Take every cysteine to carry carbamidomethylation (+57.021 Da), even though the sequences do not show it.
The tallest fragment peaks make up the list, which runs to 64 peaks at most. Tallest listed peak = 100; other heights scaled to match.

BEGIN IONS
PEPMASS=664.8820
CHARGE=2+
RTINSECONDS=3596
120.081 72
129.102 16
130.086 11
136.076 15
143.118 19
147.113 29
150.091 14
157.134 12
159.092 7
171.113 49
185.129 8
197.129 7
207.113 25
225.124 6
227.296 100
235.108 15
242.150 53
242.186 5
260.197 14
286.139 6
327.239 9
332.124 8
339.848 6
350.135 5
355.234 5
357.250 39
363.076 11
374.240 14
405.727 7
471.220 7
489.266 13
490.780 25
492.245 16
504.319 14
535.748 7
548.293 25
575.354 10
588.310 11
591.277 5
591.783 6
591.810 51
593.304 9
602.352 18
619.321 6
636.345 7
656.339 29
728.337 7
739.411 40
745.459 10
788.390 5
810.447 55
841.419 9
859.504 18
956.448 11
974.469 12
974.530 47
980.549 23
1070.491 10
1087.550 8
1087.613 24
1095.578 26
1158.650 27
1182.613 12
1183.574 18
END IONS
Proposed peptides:
- VAAIDNGLAFPLK - 99%
Chemical formula: C62H101N15O17; Calculated mass: 1327.7500 Da; Precursor error: -0.4 ppm; Matched intensity: 39%; Species: Homo sapiens; Order taken from the database: V1-A2, G7-L8
Peak labels: imm. F at 120.081 | y1-H2O at 129.102 | y1-NH3 at 130.086 | a2 at 143.118 | y1 at 147.113 | b2 at 171.113 | b3 at 242.150 | y2-H2O at 242.186 | y2 at 260.197 | a4 at 327.239 | b4 at 355.234 | y3 at 357.250 | y4 at 504.319 | y5 at 575.354 | y7 at 745.459 | y8 at 859.504 | y9 at 974.530 | y10 at 1087.613 | y11 at 1158.650

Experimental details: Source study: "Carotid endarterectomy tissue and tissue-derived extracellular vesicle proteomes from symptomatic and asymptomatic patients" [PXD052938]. The biological material was derived from Homo sapiens. The protein sample was treated with trypsin for digestion. The peptide ions were fragmented by HCD; the mass spectrometer was Orbitrap Exploris 480.